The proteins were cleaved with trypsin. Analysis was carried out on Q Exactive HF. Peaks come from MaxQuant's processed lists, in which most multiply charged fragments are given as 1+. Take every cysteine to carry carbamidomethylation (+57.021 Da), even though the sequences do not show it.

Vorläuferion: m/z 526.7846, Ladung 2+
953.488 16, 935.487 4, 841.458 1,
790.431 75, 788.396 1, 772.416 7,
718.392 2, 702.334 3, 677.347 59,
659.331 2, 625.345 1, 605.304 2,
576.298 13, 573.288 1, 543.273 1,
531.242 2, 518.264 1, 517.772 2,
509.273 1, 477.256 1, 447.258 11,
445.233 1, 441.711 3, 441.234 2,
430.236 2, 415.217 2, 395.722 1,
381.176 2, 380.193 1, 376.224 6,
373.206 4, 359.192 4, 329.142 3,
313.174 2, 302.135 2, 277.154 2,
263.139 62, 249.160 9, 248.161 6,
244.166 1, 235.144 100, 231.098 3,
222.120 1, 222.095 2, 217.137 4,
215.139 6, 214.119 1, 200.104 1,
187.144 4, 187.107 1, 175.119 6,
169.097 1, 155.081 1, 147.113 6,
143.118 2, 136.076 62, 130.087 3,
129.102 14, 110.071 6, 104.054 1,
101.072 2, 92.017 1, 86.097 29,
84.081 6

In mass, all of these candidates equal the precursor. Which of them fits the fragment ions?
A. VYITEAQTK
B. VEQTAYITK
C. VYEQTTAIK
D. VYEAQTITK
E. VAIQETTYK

Selected: A, VYITEAQTK. Matches (b and y ions) = 11 for A, 4 for B, 6 for C, 7 for D and 3 for E.

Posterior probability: 99%
Assignments:
- imm. K-NH3, 84.081
- imm. L/I, 86.097
- imm. Q, 101.072
- y1-H2O+, 129.102
- y1-NH3+, 130.087
- imm. Y, 136.076
- y1+, 147.113
- internal IT-CO, 187.144
- internal AQ, 200.104
- internal IT, 215.139
- internal TE, 231.098
- a2+, 235.144
- y2+, 248.161
- internal YI-CO, 249.160
- b2+, 263.139
- internal YI, 277.154
- internal TEA, 302.135
- y3-NH3+, 359.192
- b3+, 376.224
- y7++, 395.722
- internal ITEA, 415.217
- y4-NH3+, 430.236
- y4+, 447.258
- y8++, 477.256
- y5+, 576.298
- b6+, 677.347
- y7-H2O+, 772.416
- y7+, 790.431
- y8-H2O+, 935.487
- y8+, 953.488